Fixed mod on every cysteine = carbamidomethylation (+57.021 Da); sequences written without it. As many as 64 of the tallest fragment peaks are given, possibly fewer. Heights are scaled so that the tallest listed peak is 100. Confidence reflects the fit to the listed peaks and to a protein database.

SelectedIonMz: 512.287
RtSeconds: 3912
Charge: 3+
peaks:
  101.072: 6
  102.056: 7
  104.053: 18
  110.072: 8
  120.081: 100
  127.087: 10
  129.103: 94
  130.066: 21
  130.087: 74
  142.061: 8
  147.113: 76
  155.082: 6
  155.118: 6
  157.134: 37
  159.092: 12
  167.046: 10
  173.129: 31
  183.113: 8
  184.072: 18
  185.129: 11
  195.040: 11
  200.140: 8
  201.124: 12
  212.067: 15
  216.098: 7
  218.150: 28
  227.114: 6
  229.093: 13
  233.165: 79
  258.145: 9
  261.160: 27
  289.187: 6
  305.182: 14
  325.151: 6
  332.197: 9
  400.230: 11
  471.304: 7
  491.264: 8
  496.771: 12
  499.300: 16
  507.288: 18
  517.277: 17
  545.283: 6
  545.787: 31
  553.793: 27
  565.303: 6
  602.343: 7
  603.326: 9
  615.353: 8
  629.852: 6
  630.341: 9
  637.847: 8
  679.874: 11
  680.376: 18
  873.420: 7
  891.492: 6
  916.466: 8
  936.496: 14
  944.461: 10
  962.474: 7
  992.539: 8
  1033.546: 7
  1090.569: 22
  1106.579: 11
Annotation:
imm. F: 120.081
y1-18: 129.103
a2: 233.165
y1: 147.113
y1-17: 130.087
int(IA-28): 157.134
y11^2+: 545.787
y2: 218.150
b2: 261.160
y11: 1090.569
imm. M: 104.053
y10^2+: 517.277
y9: 936.496
y2-17: 201.124
int(IA): 185.129
int(GP-28): 127.087
y6-17: 630.341
b3: 332.197
y13^2+: 637.847
y5: 491.264
y2-18: 200.140
y10: 1033.546
int(GP): 155.082
y3: 289.187
Proposed peptides: {"FIAIGPSTTRAMAAK": 0.99}
Modifications: none
Elemental formula: C68H115N19O19S
Calculated mass: 1533.8337 Da
Explained intensity: 62%
Bond coverage: 9 of 14
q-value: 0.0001
Probably co-isolated: NNTVNTMRLWSAK, charge 3, m/z 512.27; its peaks: b2 229.093, y3 305.182, y7 891.492, y8 992.539, y9 1106.579

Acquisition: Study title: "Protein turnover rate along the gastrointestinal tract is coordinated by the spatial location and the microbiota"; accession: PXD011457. Taxonomy: Mus musculus. Sample conditions: fraction: SAX fraction pH 11. The sample was digested using trypsin. For these spectra the fragmentation method was HCD.